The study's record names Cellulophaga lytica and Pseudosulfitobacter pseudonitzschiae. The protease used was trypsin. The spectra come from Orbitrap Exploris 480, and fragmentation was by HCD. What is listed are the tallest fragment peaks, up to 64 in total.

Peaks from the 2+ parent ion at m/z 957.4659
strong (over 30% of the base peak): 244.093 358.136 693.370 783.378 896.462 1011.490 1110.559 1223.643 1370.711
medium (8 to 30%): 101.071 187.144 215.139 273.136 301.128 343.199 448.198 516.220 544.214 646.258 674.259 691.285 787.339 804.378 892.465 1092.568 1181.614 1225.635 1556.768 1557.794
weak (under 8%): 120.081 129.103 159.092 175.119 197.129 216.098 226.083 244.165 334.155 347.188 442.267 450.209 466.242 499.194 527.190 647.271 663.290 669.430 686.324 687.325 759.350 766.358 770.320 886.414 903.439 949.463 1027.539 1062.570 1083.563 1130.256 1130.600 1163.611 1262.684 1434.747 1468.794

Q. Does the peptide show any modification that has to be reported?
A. Modifications to report: none.

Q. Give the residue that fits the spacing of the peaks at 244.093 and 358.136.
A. For a gap of 114.043, the match is asparagine (N), with residue mass 114.043.

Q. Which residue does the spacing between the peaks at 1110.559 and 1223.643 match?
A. The observed gap, 113.084, agrees with the residue mass of leucine or isoleucine (L/I), 113.084.

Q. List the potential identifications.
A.
1) NENWFLVDLPGYGYAR (firm)

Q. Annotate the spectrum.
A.
imm F: 120.081
imm W: 159.092
y1: 175.119
a2: 216.098
b2-H2O: 226.083
b2: 244.093
internal NW-CO: 273.136
internal NW: 301.128
internal WF: 334.155
b3: 358.136
internal NWF: 448.198
y4: 466.242
a4: 516.220
b4-NH3: 527.190
b4: 544.214
a5: 663.290
b5-NH3: 674.259
y6: 686.324
b5: 691.285
y7-NH3: 766.358
y7: 783.378
b6-NH3: 787.339
b7-NH3: 886.414
y8: 896.462
b7: 903.439
y9: 1011.490
y10: 1110.559
y11: 1223.643
y12: 1370.711

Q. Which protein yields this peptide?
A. Probable GTP-binding protein EngB (engB, F0RDS3, Cellulophaga lytica), residues 68 to 83.

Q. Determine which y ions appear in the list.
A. y1, y4, y6, y7, y8, y9, y10, y11 and y12.

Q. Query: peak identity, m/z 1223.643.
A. m/z 1223.643, ion y11, the last 11 residues (LVDLPGYGYAR), charge 1+.

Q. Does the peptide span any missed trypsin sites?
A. No.